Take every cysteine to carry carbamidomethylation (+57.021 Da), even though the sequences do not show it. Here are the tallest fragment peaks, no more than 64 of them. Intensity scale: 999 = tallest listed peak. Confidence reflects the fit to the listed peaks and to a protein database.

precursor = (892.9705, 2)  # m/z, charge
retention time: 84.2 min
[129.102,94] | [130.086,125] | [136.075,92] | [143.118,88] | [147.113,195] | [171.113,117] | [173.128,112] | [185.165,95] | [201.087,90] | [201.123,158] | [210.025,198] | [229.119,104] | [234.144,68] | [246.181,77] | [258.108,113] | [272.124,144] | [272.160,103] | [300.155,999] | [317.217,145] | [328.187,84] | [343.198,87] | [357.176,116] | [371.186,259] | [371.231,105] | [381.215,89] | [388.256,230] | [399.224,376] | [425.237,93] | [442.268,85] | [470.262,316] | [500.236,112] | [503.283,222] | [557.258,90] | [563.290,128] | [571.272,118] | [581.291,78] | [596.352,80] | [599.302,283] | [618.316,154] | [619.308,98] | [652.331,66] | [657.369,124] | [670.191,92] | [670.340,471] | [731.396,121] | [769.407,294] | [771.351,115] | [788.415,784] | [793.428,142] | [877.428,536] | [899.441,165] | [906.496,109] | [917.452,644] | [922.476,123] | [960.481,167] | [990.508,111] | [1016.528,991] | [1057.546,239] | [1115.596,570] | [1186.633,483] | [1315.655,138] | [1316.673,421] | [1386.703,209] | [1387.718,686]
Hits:
- ADLVAEAVVEGLDDAAVK, very strong, 99%
Chemical formula: C77H129N19O29 | Calculated mass: 1783.9204 Da | Precursor mass error: +3.4 ppm | Intensity explained: 67% | Protein match: NAD-dependent epimerase/dehydratase domain-containing protein (SMACR_06464, A0A8S8ZQG6) | Protein positions: 250-267 | Precursor neutral mass: 1783.926 Da | Residues whose order the peaks leave open: A1-L3
Fragment assignments:
129.102  y1-H2O
130.086  y1-NH3
143.118  int. VA-CO
147.113  y1
171.113  int. VA
201.087  int. AE
201.123  int. DL-CO
229.119  int. DL
246.181  y2
258.108  int. DAA
272.124  int. AEA
272.160  a3
300.155  b3
317.217  y3
328.187  int. DLV
357.176  int. DAAV
371.231  y4-NH3
381.215  b4-H2O
388.256  y4
399.224  b4
442.268  a5
470.262  b5
503.283  y5
581.291  b6-H2O
599.302  b6
618.316  y6
652.331  b7-H2O
670.340  b7
731.396  y7
769.407  b8
788.415  y8
899.441  y9-H2O
917.452  y9
1016.528  y10
1115.596  y11
1186.633  y12
1386.703  y14

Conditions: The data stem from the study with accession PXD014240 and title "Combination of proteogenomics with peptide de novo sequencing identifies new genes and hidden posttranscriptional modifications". Taxon: Sordaria macrospora. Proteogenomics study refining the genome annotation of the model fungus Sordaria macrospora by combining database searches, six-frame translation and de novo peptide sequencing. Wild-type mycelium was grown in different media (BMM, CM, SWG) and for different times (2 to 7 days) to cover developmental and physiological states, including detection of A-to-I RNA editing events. Protease for the digest: trypsin.